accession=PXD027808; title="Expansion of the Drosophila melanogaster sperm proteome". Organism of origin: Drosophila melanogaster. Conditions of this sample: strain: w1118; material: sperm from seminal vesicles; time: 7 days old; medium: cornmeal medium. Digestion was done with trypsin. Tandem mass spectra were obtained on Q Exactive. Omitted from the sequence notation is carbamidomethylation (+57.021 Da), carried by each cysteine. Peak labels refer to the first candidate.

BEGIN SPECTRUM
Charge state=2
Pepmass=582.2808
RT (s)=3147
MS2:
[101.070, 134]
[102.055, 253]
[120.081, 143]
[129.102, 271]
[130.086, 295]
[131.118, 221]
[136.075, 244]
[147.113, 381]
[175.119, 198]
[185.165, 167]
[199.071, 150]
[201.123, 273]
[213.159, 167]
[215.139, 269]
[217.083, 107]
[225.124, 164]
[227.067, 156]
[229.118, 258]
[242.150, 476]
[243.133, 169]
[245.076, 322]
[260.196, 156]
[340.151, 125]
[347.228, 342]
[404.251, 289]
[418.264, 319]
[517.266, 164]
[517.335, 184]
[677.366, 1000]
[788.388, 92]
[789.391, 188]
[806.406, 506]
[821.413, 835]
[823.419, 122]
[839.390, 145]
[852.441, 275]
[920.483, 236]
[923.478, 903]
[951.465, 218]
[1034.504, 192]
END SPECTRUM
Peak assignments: y1 147.11, y2 260.20, y3 347.23, y4 418.26, y5 517.34, y6 677.37, y7 806.41, b2 245.08, y1-H2O 129.10, y1-NH3 130.09, y7-H2O 788.39, b2-H2O 227.07, b3-H2O 340.15, a1 102.06, a2 217.08, int SI 201.12, int LE-CO 215.14, int LE-H2O 225.12, int DL 229.12, int LE 243.13
Possible peptides:
  EDLECVASIK, 90%
Mods: only the fixed ones | Molecular formula: C48H82N12O19S | Monoisotopic mass: 1162.5540 Da | Cleavages seen: 8 of 9 | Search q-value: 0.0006 | Precursor neutral mass: 1162.547 Da